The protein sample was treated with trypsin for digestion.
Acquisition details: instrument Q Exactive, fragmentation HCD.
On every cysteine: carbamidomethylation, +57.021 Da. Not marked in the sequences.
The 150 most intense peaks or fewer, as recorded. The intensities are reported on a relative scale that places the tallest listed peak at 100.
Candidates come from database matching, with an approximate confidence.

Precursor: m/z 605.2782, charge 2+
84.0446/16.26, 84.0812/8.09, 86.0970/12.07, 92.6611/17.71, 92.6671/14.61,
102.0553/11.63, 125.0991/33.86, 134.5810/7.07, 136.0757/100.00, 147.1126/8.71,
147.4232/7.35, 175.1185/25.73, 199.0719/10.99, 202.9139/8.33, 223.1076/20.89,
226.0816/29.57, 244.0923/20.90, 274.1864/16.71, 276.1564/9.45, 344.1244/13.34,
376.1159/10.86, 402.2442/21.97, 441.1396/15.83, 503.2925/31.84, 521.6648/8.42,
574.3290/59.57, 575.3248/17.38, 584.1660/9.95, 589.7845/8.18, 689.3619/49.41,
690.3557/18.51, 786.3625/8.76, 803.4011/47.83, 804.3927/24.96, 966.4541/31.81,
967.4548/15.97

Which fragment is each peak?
{"175.12": "y1 +R", "274.19": "y2 +V", "402.24": "y3 +Q", "503.29": "y4 +T", "574.33": "y5 +A", "689.36": "y6 +D", "803.40": "y7 +N", "966.45": "y8 +Y", "244.09": "b2 +EN", "226.08": "b2-H2O", "102.06": "a1", "84.04": "immonium E-H2O", "136.08": "immonium Y", "967.45": "y8+i"}

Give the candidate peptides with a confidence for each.
ENYNDATQVR
Confidence: confident, 99%

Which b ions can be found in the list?
b2.

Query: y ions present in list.
y1, y2, y3, y4, y5, y6, y7 and y8.

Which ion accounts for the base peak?
The peak at m/z 136.0757 belongs to immonium Y, i.e. the immonium ion of tyrosine.

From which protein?
Pancreatic alpha-amylase (AMY2A, P04746), residues 164 to 173; it is shared, with other genes numbering 2.